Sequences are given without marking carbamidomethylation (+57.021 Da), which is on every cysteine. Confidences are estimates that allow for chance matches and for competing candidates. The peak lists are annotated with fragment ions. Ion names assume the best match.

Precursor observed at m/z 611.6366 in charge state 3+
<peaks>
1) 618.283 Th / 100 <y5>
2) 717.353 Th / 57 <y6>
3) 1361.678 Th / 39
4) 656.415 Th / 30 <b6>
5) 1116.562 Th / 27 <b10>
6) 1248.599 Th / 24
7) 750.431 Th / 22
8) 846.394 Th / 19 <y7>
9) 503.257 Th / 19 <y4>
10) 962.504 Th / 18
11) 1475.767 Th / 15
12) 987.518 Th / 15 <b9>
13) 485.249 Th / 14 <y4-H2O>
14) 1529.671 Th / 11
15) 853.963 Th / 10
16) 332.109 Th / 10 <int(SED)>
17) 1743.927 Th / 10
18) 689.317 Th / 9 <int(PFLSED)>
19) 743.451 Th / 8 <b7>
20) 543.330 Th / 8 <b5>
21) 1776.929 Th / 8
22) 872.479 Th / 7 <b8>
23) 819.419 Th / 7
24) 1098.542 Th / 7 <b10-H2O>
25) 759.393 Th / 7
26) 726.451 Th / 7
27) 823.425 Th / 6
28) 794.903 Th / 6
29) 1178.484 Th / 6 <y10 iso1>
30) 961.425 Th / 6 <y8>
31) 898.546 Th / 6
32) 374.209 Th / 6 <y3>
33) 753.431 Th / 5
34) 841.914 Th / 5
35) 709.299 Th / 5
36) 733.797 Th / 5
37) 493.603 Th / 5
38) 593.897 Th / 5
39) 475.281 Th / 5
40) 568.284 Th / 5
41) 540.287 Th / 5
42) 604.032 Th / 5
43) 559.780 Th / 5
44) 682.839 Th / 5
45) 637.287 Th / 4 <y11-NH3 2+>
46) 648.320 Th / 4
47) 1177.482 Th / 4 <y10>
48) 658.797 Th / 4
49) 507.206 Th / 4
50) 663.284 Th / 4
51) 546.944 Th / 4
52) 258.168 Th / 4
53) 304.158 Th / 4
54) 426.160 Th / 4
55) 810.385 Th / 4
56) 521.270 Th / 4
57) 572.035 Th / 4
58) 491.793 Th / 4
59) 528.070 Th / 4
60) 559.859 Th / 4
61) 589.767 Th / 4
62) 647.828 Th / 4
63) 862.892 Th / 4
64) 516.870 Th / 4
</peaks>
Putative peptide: KGLPFLSEDEVDEQAR
Confidence: 0.99
Alternative assignments: none
Modified residues: none | Chemical formula: C79H125N21O29 | Intensity explained: 52% | Protein match: Exodeoxyribonuclease III (CCNA_02090, A0A0H3C856) | Taxon: Caulobacter vibrioides | Measured neutral mass: 1831.888 Da | Order taken from the database: K1-F5, Q14-R16

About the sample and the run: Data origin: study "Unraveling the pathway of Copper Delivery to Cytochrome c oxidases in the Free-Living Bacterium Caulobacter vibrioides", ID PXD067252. The sample material stems from Caulobacter vibrioides NA1000. Conditions of this sample: strain: NA1000; material: whole cells. Proteolysis was carried out with trypsin. The peptides were measured on timsTOF Pro.